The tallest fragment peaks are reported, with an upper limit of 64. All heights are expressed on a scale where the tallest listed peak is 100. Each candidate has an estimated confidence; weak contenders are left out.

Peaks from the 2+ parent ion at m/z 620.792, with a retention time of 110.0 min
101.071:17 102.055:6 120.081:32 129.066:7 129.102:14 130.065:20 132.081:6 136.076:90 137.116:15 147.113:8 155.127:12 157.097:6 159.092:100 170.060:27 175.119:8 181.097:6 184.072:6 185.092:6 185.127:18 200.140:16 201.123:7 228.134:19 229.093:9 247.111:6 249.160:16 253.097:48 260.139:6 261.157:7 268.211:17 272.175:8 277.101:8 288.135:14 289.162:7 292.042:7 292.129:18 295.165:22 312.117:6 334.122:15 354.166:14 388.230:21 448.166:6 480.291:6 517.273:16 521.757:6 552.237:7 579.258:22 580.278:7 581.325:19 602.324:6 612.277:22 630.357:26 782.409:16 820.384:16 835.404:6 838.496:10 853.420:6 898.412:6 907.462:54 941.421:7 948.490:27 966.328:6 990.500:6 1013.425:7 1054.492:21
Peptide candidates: {"WM[+15.9949]NYLEVNR": 0.99}
Mods: oxidation on M2; Chemical formula: C55H81N15O16S; Matched intensity: 39%; Protein match: Long-chain-fatty-acid--CoA ligase 4 (ACSL4, O60488); Residues: 125-133; Species: Homo sapiens; Measured neutral mass: 1239.569 Da
Peaks accounted for:
101.071 17 unassigned
102.055 6 imm. E
120.081 32 unassigned
129.066 7 unassigned
129.102 14 unassigned
130.065 20 unassigned
132.081 6 unassigned
136.076 90 imm. Y
137.116 15 unassigned
147.113 8 unassigned
155.127 12 unassigned
157.097 6 unassigned
159.092 100 imm. W
170.060 27 unassigned
175.119 8 y1
181.097 6 unassigned
184.072 6 unassigned
185.092 6 unassigned
185.127 18 unassigned
200.140 16 unassigned
201.123 7 unassigned
228.134 19 unassigned
229.093 9 unassigned
247.111 6 unassigned
249.160 16 unassigned
253.097 48 unassigned
260.139 6 unassigned
261.157 7 unassigned
268.211 17 unassigned
272.175 8 unassigned
277.101 8 unassigned
288.135 14 unassigned
289.162 7 y2
292.042 7 unassigned
292.129 18 unassigned
295.165 22 unassigned
312.117 6 unassigned
334.122 15 b2
354.166 14 unassigned
388.230 21 y3
448.166 6 b3
480.291 6 unassigned
517.273 16 y4
521.757 6 unassigned
552.237 7 unassigned
579.258 22 unassigned
580.278 7 unassigned
581.325 19 unassigned
602.324 6 unassigned
612.277 22 precursor-NH3^2+
630.357 26 y5
782.409 16 unassigned
820.384 16 unassigned
835.404 6 unassigned
838.496 10 unassigned
853.420 6 unassigned
898.412 6 unassigned
907.462 54 y7
941.421 7 unassigned
948.490 27 unassigned
966.328 6 unassigned
990.500 6 y8-CH4SO
1013.425 7 unassigned
1054.492 21 y8

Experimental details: Taxonomy: Homo sapiens. Experimental condition: material: cells; strain: 143B.TK- and its rho0 derivative (mixed); method: SILAC labelling, Q Exactive; silac mix: rho0 cells versus parental 143B.TK- cells. The sample was digested using trypsin. For these spectra the fragmentation method was HCD.